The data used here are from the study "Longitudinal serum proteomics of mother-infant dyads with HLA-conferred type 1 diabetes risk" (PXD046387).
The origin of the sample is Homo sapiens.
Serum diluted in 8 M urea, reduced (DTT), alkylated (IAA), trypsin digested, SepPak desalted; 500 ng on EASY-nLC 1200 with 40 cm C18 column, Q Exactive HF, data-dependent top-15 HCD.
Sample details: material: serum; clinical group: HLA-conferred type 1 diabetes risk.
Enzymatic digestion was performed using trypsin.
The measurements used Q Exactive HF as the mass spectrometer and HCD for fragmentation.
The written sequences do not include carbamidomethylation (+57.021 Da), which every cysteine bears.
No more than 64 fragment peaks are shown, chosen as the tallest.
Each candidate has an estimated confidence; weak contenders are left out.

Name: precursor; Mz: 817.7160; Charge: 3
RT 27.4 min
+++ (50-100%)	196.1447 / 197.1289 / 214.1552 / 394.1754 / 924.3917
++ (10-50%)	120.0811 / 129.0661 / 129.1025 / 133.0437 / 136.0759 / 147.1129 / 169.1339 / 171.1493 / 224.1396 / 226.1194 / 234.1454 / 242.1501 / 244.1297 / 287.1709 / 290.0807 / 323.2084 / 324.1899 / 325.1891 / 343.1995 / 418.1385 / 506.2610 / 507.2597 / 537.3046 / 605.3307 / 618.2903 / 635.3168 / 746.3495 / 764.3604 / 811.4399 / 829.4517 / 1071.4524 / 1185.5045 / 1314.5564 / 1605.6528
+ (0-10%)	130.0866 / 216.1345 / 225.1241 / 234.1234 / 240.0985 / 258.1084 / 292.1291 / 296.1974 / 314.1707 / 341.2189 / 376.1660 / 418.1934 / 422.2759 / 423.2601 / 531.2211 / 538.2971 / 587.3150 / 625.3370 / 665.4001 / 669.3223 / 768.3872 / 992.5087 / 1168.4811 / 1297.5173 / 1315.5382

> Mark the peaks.
120.0811 immonium F | 129.1025 y_1-H2O | 130.0866 y_1-NH3 | 133.0437 immonium C(cam) | 136.0759 immonium Y | 147.1129 y_1 | 214.1552 a_2 | 216.1345 y_2-H2O | 224.1396 b_2-H2O | 225.1241 b_2-NH3 | 234.1454 y_2 | 240.0985 int(QE-H2O) | 242.1501 b_2 | 244.1297 int(DK) | 258.1084 int(QE) | 290.0807 int(CE) | 292.1291 int(YQ) | 314.1707 int(VVD) | 323.2084 b_3-H2O | 324.1899 b_3-NH3 | 341.2189 b_3 | 343.1995 int(VDK) | 376.1660 y_3-H2O | 394.1754 y_3 | 418.1385 int(CEQ) | 422.2759 b_4-H2O | 423.2601 b_4-NH3 | 506.2610 int(VDKY) | 507.2597 y_4 | 531.2211 int(CEQI) | 537.3046 b_5-H2O | 618.2903 y_5-NH3 | 635.3168 y_5 | 665.4001 b_6-H2O | 746.3495 y_6-H2O | 764.3604 y_6 | 829.4517 b_7-NH3 | 924.3917 y_7 | 992.5087 b_8-NH3 | 1071.4524 y_8 | 1168.4811 y_9-NH3 | 1185.5045 y_9 | 1297.5173 y_10-NH3 | 1314.5564 y_10

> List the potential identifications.
QIVVDKYYQENFCEQICSK
How sure: 99%

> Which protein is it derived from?
Complement component C6 (C6, P13671), residues 49 to 67.

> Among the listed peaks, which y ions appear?
y1, y2, y3, y4, y5, y6, y7, y8, y9 and y10.